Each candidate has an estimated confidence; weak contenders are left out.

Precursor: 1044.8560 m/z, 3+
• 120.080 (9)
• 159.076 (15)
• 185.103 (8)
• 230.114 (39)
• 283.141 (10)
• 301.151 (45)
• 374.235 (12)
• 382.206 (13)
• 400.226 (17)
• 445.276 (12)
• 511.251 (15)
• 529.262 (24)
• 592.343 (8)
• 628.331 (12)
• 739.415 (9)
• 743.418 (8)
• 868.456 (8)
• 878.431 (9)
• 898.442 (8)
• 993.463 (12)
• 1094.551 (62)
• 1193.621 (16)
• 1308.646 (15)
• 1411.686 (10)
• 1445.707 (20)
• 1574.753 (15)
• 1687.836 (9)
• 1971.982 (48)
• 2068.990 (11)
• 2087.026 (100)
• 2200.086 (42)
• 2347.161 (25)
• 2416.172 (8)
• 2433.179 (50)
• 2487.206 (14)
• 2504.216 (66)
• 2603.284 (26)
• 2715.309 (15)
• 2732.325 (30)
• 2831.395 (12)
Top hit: SAAAVEVASFLN[Deamidated]GNIIEHDVPEEFFANLK, 95%
Mods: deamidation on N12
Elemental formula: C142H214N34O46
Theoretical neutral mass: 3131.5451 Da
Precursor mass error: +0.3 ppm
Intensity explained: 69%
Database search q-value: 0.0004
Measured neutral mass: 3131.546 Da
Stretches of unproven order: S1-A2, V5-E6, A8-S9, G13-I16, P21-E22, N27-K29
Assigned peaks:
* 120.080 = immonium F
* 159.076 = b2
* 230.114 = b3
* 283.141 = b4-H2O
* 301.151 = b4
* 374.235 = y3
* 382.206 = b5-H2O
* 445.276 = y4
* 511.251 = b6-H2O
* 529.262 = b6
* 592.343 = y5
* 628.331 = b7
* 739.415 = y6
* 868.456 = y7
* 1094.551 = y9
* 1193.621 = y10
* 1308.646 = y11
* 1574.753 = y13
* 1687.836 = b17
* 1971.982 = y17
* 2068.990 = y18-H2O
* 2087.026 = y18
* 2200.086 = y19
* 2347.161 = y20
* 2416.172 = y21-H2O
* 2487.206 = y22-H2O
* 2715.309 = y24-H2O

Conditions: Proteins were cut into peptides with trypsin.